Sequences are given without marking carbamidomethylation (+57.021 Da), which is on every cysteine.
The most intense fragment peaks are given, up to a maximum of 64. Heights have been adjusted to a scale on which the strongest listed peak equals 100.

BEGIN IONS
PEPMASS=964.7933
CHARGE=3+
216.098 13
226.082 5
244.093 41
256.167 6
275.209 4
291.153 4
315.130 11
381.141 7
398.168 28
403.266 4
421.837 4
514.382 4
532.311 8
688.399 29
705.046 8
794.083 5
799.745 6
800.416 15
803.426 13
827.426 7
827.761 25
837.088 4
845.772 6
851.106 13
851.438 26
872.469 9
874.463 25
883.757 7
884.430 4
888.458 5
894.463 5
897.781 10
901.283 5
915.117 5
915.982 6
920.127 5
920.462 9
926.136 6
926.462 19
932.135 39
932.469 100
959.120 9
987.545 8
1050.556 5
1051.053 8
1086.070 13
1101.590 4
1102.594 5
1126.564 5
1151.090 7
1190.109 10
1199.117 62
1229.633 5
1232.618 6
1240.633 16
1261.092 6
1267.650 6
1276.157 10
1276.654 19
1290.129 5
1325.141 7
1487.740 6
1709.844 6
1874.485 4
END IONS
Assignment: NEAT[Phospho]PEAEQVKKEEQNIADGVEQKK, 99%
Modified residues: phosphorylation on T4; Calculated mass: 2891.3550 Da; Explained intensity: 66%
Annotated peaks: [(216.098, "a2"), (226.082, "b2-H2O"), (244.093, "b2"), (275.209, "y2"), (315.130, "b3"), (398.168, "b4-H3PO4"), (403.266, "y3"), (532.311, "y4"), (688.399, "y6"), (803.426, "y7"), (872.469, "y15++"), (874.463, "y8"), (883.757, "y23+++"), (932.135, "prec-H3PO4+++"), (932.469, "prec-H3PO4+++ M+1"), (959.120, "prec-NH3+++"), (987.545, "y9"), (1050.556, "y18++"), (1051.053, "y18++ M+1"), (1086.070, "y19++"), (1101.590, "y10"), (1102.594, "y10 M+1"), (1190.109, "y21-H2O++"), (1199.117, "y21++"), (1240.633, "y22-H3PO4++"), (1276.157, "y23-H3PO4++"), (1276.654, "y23-H3PO4++ M+1"), (1325.141, "y23++"), (1487.740, "y13")]

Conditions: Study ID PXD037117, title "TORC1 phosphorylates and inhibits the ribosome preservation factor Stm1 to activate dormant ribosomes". Organisms in this study: Saccharomyces cerevisiae and Homo sapiens. Conditions of this sample: extract: phosphopeptides (Fe(III)-IMAC enrichment). Instrument: Orbitrap Fusion Lumos.